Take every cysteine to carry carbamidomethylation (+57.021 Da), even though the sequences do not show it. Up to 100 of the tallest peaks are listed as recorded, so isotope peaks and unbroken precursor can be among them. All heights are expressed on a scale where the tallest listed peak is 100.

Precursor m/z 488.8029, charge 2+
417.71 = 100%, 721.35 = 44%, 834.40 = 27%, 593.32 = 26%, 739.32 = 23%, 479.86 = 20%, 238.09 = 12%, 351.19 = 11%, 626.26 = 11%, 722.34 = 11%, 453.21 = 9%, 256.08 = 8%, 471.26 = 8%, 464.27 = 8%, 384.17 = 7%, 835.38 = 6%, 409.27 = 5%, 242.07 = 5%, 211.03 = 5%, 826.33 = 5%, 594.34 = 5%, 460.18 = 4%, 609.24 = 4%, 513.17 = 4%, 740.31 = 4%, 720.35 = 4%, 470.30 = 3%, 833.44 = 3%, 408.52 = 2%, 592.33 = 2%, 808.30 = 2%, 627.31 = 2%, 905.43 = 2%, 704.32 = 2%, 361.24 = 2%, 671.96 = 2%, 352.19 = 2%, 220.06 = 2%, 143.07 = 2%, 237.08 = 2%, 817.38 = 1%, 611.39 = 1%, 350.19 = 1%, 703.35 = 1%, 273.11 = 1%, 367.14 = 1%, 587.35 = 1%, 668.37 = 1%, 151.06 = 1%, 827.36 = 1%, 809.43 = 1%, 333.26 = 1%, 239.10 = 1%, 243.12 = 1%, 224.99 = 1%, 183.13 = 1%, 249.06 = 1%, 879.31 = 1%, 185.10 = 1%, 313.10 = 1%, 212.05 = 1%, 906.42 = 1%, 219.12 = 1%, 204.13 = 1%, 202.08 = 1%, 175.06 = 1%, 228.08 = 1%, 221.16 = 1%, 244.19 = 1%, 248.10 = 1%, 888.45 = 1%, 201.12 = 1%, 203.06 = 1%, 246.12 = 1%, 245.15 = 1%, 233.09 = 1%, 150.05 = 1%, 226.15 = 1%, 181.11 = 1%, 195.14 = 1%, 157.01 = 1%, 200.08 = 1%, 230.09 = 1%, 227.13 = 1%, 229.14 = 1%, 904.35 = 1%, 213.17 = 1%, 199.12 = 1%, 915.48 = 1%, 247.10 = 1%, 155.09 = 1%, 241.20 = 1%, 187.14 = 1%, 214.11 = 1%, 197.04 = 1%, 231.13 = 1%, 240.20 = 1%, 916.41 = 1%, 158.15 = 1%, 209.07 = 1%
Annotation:
m/z 351.19: y3+
m/z 464.27: y4+
m/z 593.32: y5+
m/z 721.35: y6+
m/z 834.40: y7+
m/z 417.71: y7++
m/z 453.21: y8++
m/z 256.08: b3+
m/z 384.17: b4+
m/z 513.17: b5+
m/z 626.26: b6+
m/z 739.32: b7+
m/z 826.33: b8+
m/z 609.24: b6-NH3+
m/z 808.30: b8-H2O+
m/z 238.09: y2+ or b3-H2O+
m/z 479.86: parent-H2O++
m/z 352.19: y3+ isotope
m/z 594.34: y5+ isotope
m/z 627.31: b6+ isotope
m/z 740.31: b7+ isotope
m/z 809.43: b8-H2O+ isotope
m/z 827.36: b8+ isotope
m/z 835.38: y7+ isotope
Best match: AALQELLSK(+4) (99%)
Formula: C43H73[2H]4N11O14 | Mass error: +1.0 ppm | Bonds covered: 8 of 8 | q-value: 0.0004 | Species: Homo sapiens | Neutral mass: 975.591 Da

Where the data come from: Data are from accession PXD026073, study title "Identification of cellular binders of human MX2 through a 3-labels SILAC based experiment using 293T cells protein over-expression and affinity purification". Sample species: Homo sapiens. Conditions of this sample: strain: 293T; material: cell lysate; extract: streptavidin affinity purification. The digest was prepared with trypsin. Mass spectrometer used: LTQ Orbitrap Velos. Fragment masses are of low resolution, good to about 0.5 m/z.